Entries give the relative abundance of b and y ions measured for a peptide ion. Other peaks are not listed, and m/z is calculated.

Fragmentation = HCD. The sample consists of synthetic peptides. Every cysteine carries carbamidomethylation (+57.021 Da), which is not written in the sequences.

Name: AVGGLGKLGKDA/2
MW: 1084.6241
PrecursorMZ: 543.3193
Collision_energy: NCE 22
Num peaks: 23
171.1128 350 b2
205.0819 80 y2
228.1343 50 b3
285.1557 80 b4
333.1768 40 y3
390.1983 60 y4
398.2398 170 b5
429.7558 60 y9(2+)
441.2820 180 b10(2+)
455.2613 30 b6
458.2665 999 y10(2+)
498.7955 509 b11(2+)
503.2824 80 y5
507.8008 280 y11(2+)
583.3562 60 b7
631.3774 30 y6
688.3988 400 y7
696.4403 80 b8
753.4617 30 b9
801.4828 60 y8
858.5043 60 y9
881.5567 70 b10
915.5258 719 y10

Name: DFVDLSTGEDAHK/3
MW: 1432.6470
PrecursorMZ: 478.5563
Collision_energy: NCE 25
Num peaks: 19
147.1128 69 y1
263.1026 517 b2
284.1717 34 y2
328.6536 17 y6(2+)
355.2088 34 y3
362.1711 69 b3
379.1774 69 y7(2+)
422.6934 172 y8(2+)
470.2358 86 y4
477.1980 34 b4
479.2354 258 y9(2+)
536.7489 672 y10(2+)
586.2831 999 y11(2+)
599.2784 52 y5
656.2998 258 y6
757.3475 276 y7
844.3795 465 y8
957.4636 86 y9
1072.4906 52 y10

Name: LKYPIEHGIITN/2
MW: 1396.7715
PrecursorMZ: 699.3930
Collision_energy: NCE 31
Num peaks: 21
133.0608 420 y1
234.1084 909 y2
242.1863 999 b2
347.1925 90 y3
405.2496 939 b3
469.7584 160 b8(2+)
526.3004 180 b9(2+)
578.8035 70 y10(2+)
582.8424 150 b10(2+)
633.3663 130 b11(2+)
642.8510 80 y11(2+)
654.3569 200 y6
744.4291 50 b6
783.3995 110 y7
881.4880 120 b7
896.4836 60 y8
938.5094 70 b8
993.5364 949 y9
1051.5935 300 b9
1156.5997 749 y10
1164.6776 320 b10